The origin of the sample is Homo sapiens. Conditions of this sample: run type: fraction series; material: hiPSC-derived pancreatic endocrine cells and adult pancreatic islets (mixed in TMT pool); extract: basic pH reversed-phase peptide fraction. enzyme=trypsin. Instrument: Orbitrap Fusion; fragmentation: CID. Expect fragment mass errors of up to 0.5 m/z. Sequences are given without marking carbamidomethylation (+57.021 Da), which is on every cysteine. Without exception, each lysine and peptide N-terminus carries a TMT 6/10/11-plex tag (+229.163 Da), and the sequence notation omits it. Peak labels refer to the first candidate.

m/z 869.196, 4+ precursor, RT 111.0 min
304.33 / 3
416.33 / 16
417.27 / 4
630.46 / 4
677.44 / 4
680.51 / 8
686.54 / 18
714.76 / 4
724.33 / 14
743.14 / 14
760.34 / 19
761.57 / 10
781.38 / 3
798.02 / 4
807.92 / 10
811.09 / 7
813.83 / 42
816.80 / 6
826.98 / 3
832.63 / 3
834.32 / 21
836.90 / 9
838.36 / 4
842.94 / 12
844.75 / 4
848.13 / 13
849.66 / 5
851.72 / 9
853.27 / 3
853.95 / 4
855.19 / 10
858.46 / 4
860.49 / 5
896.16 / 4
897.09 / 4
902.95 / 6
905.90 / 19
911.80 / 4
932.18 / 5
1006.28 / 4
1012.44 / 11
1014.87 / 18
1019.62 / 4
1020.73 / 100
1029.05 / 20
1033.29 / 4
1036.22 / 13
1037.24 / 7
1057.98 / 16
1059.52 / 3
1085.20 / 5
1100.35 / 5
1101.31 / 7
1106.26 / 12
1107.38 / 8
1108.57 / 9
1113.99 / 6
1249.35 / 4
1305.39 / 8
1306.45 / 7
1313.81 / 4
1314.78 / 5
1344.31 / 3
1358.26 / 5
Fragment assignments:
| m/z | ion |
|---|---|
| 743.14 | y6-NH3 |
| 760.34 | y6 |
| 813.83 | b20+++ |
| 826.98 | y14++ |
| 848.13 | b5 |
| 855.19 | y7-H2O or b13++ |
| 1029.05 | b16++ |
| 1036.22 | y8 |
| 1037.24 | y8 M+1 |
| 1059.52 | b7 |
| 1085.20 | b17++ |
| 1108.57 | y19++ |
| 1305.39 | y11 |
| 1306.45 | y11 M+1 |
Possible sequences:
  ADFREPNAEVPRPIPHIGPDYIPTEEER | secure, 99%
Mods: only the fixed ones
Molecular formula: C152[13C]4H238N41[15N]O48
Theoretical neutral mass: 3472.7578 Da
Explained intensity: 28%
Species: Homo sapiens
Neutral mass: 3472.755 Da
Order taken from the database: A1-E5, P6-N7, A8-E9, V10-I14, P15-H16, G18-D20, Y21-I22, P23-R28